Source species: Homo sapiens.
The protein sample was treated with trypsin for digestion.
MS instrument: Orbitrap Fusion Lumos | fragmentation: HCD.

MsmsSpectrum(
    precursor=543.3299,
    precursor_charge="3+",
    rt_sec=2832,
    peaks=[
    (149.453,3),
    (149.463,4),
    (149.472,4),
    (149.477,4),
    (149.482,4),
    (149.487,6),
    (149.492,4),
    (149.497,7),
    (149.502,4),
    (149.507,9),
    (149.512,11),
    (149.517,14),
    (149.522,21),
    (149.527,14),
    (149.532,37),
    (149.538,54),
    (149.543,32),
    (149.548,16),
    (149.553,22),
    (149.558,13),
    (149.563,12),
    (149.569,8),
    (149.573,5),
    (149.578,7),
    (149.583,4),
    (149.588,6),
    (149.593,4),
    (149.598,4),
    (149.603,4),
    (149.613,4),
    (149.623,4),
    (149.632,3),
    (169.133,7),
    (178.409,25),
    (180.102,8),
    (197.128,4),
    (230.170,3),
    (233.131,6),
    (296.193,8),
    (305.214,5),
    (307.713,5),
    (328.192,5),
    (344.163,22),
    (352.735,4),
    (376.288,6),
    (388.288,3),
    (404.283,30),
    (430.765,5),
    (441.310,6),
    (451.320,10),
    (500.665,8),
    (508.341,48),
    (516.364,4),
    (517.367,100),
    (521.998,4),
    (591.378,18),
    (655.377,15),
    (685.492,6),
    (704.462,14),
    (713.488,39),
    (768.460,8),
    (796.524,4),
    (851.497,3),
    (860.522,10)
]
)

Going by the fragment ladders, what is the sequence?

The precursor's neutral mass is 1626.968 Da, given m/z 543.3299 and charge 3+.

The y series goes from the C-terminus, and its starting value is water plus a proton (19.018):
y1 451.320: +432.302 = K(+304.21)
y2 508.341: +57.021 = G
y3 655.377: +147.036 = M(+15.99)
y4 768.460: +113.083 = L/I
The gap from the last y ion to the whole peptide (MH+) is 859.52, which corresponds to a gap (residues unknown)

We read the b series from the N-terminus, starting from a proton (1.007):
b1 404.283: +403.276 = V with the terminal +304.21
b2 517.367: +113.084 = L/I
b4 713.488: +196.121 = perhaps P + V (order unknown)
b5 860.522: +147.034 = M(+15.99)

Reading, N- to C-terminus: (tmtpro)-VL[196.121 Da]M(ox)LM(ox)GK(tmtpro) (unresolved stretches are given as masses). I and L are not distinguished.

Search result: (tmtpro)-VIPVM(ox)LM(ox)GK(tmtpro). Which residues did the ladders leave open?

196.121 Da is PV, whose residues add up to 196.121.
Calculated mass 1626.970 Da; observed 1626.968 Da.

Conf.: 0.99
Matched peaks: y1 at 451.32, y2 at 508.34, y3 at 655.38, y3++ at 328.19, y4 at 768.46, b1 at 404.28, b2 at 517.37, b4 at 713.49, b5 at 860.52, y3-CH4SO at 591.38, y3-CH4SO++ at 296.19, y4-CH4SO at 704.46, y5-CH4SO at 851.50, b5-CH4SO at 796.52, a1 at 376.29, a4 at 685.49, precursor-CH4SO+++ at 522.00, internal PVM(ox) at 344.16, whole tag at 305.21